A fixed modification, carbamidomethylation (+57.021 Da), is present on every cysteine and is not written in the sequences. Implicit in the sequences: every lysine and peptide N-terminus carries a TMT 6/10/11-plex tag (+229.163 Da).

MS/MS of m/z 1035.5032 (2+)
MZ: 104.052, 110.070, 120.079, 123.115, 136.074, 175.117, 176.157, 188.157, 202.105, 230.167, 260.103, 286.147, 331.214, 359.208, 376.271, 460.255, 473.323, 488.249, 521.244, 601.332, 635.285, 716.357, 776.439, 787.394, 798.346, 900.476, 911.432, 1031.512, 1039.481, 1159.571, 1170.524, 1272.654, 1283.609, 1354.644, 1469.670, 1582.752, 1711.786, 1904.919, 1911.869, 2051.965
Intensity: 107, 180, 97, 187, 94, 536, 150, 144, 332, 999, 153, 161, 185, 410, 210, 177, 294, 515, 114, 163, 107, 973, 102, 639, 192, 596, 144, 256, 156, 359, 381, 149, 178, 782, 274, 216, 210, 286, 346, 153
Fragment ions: 175.117 y1 +R, 521.244 y4 +SMQ, 635.285 y5 +N, 798.346 y6 +Y, 911.432 y7 +I, 1039.481 y8 +Q, 1170.524 y9 +M, 1283.609 y10 +I, 1354.644 y11 +A, 1469.670 y12 +D, 1582.752 y13 +L, 1711.786 y14 +E, 359.208 b1 +E, 488.249 b2 +E, 601.332 b3 +L, 716.357 b4 +D, 787.394 b5 +A, 900.476 b6 +I, 1031.512 b7 +M, 1159.571 b8 +Q, 1272.654 b9 +I, 286.147 y2-NH3, 331.214 a1, 460.255 a2, 260.103 MQ internal, 104.052 imm. M, 136.074 imm. Y, 230.167 tag ion
Putative peptide: EELDAIMQIYNSMQR, near certain
Precursor error: -9.9 ppm
Matched intensity: 79%
Cleavages seen: 12 of 14

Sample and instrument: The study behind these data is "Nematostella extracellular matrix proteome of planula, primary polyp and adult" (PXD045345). The sample under study is from Nematostella vectensis. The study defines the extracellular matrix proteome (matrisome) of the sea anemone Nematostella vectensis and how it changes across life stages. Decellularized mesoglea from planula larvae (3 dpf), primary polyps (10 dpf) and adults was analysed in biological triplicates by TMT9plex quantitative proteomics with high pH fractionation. Enzymatic digestion was performed using trypsin. Recorded on Q Exactive.